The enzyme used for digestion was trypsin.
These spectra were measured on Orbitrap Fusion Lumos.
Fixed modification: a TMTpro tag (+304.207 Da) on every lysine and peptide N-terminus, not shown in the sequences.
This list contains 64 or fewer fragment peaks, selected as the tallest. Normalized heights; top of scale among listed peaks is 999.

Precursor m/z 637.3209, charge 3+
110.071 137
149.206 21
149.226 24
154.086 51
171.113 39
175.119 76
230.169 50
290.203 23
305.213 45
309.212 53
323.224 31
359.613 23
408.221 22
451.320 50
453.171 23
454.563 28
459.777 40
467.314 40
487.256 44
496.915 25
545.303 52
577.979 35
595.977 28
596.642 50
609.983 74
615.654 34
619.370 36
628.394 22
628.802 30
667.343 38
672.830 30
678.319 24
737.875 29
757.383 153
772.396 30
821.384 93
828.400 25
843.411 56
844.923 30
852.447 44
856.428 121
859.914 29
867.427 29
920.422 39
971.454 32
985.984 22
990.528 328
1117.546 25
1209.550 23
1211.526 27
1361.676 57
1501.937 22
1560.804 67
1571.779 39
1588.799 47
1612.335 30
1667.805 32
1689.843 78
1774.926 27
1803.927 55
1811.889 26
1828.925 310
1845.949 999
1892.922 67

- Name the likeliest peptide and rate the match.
  RREEDQNELNM[Oxidation]R (0.99)

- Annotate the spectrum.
  175.119 is y_1, 678.319 is y_5, 920.422 is y_7, 309.212 is b_2(2+), 990.528 is b_5, 1361.676 is b_8, 737.875 is b_9(2+), 1588.799 is b_10, 856.428 is y_7-CH4SO, 971.454 is y_8-CH4SO, 487.256 is b_5-NH3(2+), 672.830 is b_8-NH3(2+), 1571.779 is b_10-NH3, 859.914 is b_11-NH3(2+), 1560.804 is a_10, 305.213 is cleaved tag

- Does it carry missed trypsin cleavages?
  Number missed: 2, directly after R1 and R2.

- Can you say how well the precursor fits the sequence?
  The calculated m/z equals 637.3205; accordingly, the error equals +0.6 ppm.

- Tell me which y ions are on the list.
  y1, y5 and y7.

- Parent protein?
  Cilia- and flagella-associated protein 91 (Cfap91, Q8BRC6), residues 301 to 312.